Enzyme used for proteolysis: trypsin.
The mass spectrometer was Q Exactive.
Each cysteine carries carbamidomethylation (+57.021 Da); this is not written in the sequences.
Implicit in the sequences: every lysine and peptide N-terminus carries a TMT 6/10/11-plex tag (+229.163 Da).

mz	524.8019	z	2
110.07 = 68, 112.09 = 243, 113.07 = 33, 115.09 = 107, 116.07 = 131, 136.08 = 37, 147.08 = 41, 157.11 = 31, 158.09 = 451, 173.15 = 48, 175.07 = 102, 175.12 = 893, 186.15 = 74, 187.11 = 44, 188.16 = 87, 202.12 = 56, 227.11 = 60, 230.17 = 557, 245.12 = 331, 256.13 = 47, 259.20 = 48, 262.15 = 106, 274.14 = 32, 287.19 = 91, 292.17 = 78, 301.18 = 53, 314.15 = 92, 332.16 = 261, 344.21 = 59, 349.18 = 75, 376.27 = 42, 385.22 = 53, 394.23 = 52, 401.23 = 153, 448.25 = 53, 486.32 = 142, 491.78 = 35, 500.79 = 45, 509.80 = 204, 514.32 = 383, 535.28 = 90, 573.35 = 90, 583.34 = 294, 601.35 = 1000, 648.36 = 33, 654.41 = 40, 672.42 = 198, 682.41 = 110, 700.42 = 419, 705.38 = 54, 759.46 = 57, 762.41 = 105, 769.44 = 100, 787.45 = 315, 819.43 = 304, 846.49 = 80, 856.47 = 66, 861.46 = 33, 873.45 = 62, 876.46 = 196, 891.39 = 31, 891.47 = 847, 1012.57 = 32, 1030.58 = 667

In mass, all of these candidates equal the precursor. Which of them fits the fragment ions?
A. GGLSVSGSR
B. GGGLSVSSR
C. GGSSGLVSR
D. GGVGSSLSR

Candidate B.

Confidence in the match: 99%
Explained peaks: 601.35 is b5+; 175.12 is y1+; 230.17 is intact tag; 158.09 is y1-NH3+; 700.42 is b6+; 514.32 is b4+; 245.12 is y2-NH3+; 787.45 is b7+; 583.34 is b5-H2O+; 332.16 is y3-NH3+; 112.09 is Imm-R-NH3; 672.42 is a6+; 401.23 is b3+; 486.32 is a4+; 682.41 is b6-H2O+; 262.15 is y2+; 762.41 is y8+; 175.07 is internal SS; 769.44 is b7-H2O+; 287.19 is b1+; 573.35 is a5+; 535.28 is y5+; 349.18 is y3+; 856.47 is b8-H2O+; 344.21 is b2+; 759.46 is a7+; 705.38 is y7+; 448.25 is y4+; 259.20 is a1+; 256.13 is internal SVS-H2O; 187.11 is internal SV; 147.08 is internal SS-CO; 648.36 is y6+; 274.14 is internal SVS; 157.11 is y1-H2O+